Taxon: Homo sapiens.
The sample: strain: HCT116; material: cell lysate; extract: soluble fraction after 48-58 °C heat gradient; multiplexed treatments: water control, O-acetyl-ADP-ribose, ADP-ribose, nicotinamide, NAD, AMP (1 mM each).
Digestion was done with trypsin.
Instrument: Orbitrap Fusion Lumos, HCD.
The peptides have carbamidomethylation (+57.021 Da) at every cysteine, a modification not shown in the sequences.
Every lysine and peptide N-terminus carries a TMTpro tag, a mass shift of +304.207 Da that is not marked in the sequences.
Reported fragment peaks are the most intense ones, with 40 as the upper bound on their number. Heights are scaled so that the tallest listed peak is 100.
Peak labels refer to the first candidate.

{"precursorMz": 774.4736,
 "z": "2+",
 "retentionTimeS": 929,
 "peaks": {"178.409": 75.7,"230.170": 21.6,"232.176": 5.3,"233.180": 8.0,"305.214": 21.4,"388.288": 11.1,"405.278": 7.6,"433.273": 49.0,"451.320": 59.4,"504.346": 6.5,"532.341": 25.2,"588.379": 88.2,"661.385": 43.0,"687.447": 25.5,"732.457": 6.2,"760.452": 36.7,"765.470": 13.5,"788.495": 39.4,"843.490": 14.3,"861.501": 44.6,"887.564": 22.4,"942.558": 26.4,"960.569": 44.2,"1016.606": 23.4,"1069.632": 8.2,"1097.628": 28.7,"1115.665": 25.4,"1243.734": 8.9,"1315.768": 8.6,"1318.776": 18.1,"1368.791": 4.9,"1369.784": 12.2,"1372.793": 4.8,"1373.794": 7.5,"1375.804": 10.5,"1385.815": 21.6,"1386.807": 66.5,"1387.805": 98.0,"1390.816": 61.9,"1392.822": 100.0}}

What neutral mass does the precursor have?
Using (m/z − 1.00728) × 2, the mass is 1546.933 Da.

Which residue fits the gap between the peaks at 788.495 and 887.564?
The gap equals 99.069 and corresponds to valine (V), which has a residue mass of 99.068.

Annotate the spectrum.
y1 451.320 | y2 588.379 | y3 687.447 | y4 788.495 | y5 887.564 | y6 1016.606 | y7 1115.665 | b1 433.273 | b2 532.341 | b3 661.385 | b4 760.452 | b5 861.501 | b6 960.569 | b7 1097.628 | b5-H2O 843.490 | b6-H2O 942.558 | a1 405.278 | a2 504.346 | a4 732.457 | a7 1069.632 | p-H2O++ 765.470 | cleaved tag 305.214

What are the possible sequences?
QVEVTVHK
Chance of being right: 0.99
Not ruled out: none in contention

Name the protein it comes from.
Plectin (PLEC, Q15149), residues 954 to 961.

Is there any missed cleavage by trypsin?
It has none.